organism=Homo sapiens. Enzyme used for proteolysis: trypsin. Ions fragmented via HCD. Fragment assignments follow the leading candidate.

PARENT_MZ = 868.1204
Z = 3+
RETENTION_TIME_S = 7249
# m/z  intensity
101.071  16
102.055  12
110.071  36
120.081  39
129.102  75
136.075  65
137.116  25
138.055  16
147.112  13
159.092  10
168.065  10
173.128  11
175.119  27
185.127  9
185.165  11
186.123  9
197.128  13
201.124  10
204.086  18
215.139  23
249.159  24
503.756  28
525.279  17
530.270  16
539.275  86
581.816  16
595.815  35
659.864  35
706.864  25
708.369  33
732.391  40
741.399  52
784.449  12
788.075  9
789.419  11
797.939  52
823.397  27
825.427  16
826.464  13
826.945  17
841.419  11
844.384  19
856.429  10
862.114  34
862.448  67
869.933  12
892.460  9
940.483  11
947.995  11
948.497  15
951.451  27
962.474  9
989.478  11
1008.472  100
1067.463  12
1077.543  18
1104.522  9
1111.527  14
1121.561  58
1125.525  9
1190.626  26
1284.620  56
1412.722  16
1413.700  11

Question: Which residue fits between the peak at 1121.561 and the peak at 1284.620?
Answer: Gap 163.059: tyrosine (Y), residue mass 163.063.

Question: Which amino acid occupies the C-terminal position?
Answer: Arginine, written R.

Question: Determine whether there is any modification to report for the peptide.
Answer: No modification to report.

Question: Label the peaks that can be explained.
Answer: {"Q immonium": 101.071, "a1": 102.055, "H immonium": 110.071, "Y immonium": 136.075, "y1": 175.119, "internal AI": 185.127, "a2": 215.139, "b9++": 503.756, "b10-H2O++": 530.270, "b10++": 539.275, "b11++": 595.815, "b12++": 659.864, "y11++": 706.864, "y5": 708.369, "b13-H2O++": 732.391, "b13++": 741.399, "b14-NH3++": 789.419, "b14++": 797.939, "y6": 823.397, "p-H2O+++": 862.114, "p-NH3+++": 862.448, "b8": 892.460, "b17++": 947.995, "b17++ isotope": 948.497, "y7": 951.451, "b9-NH3": 989.478, "y8": 1008.472, "b10": 1077.543, "y9-NH3": 1104.522, "y9": 1121.561, "b11": 1190.626, "y10": 1284.620, "y11": 1412.722}

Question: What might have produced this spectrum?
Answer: ELGLGRHENAIKYLGQDYEQLR, probability 0.99

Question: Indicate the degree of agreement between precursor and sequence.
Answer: Compared with the calculated m/z (868.1173), the error amounts to +3.6 ppm.

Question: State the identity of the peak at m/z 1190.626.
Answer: The ion b11 accounts for m/z 1190.626: the first 11 residues (ELGLGRHENAI), charge 1+.

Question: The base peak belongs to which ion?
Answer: The peak at m/z 1008.472 is the ion y8, which here means the last 8 residues (GQDYEQLR), charge 1+.

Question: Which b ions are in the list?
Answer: b8, b9, b10, b11, b12, b13, b14 and b17.